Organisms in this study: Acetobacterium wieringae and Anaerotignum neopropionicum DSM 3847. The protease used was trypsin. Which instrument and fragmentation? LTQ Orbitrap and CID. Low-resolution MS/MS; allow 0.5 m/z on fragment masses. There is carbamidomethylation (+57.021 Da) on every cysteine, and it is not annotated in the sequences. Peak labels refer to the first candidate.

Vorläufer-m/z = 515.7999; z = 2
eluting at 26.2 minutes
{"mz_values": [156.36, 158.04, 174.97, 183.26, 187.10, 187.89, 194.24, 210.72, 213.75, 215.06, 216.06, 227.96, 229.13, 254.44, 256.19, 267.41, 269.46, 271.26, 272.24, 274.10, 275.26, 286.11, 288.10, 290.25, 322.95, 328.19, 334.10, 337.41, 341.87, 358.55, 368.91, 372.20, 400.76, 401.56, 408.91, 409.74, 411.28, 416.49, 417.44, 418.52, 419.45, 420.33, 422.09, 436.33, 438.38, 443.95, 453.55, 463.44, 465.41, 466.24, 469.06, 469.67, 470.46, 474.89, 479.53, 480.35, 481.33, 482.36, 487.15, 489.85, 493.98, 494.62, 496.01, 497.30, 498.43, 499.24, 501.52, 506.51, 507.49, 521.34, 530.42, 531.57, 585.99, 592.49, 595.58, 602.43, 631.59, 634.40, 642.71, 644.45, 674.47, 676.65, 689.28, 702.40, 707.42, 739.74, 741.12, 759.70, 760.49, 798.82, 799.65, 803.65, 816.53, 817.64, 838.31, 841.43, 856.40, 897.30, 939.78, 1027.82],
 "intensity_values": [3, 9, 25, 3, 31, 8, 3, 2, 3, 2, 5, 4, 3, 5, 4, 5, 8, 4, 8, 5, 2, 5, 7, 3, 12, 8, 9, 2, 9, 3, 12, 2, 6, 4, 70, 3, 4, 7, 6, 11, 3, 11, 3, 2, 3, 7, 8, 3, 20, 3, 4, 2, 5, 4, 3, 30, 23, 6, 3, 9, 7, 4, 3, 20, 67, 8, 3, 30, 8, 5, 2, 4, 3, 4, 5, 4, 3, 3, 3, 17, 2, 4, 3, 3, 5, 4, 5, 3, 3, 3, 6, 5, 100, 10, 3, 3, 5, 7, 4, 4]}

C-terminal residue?
Residue: arginine (R).

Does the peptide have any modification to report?
Negative.

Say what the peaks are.
* 174.97 = y1
* 290.25 = y2
* 418.52 = y3
* 644.45 = y5
* 322.95 = y5^2
* 816.53 = y7
* 408.91 = y7^2
* 465.41 = y8^2
* 215.06 = b2
* 856.40 = b8
* 158.04 = y1-NH3
* 187.10 = a2
* 419.45 = y3+i
* 817.64 = y7+i

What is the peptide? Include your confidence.
TIGDLLKDR (confidence 0.99)

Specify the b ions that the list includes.
b2 and b8.

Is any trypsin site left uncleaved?
The missed-cleavage count is 1, with no cut after K7.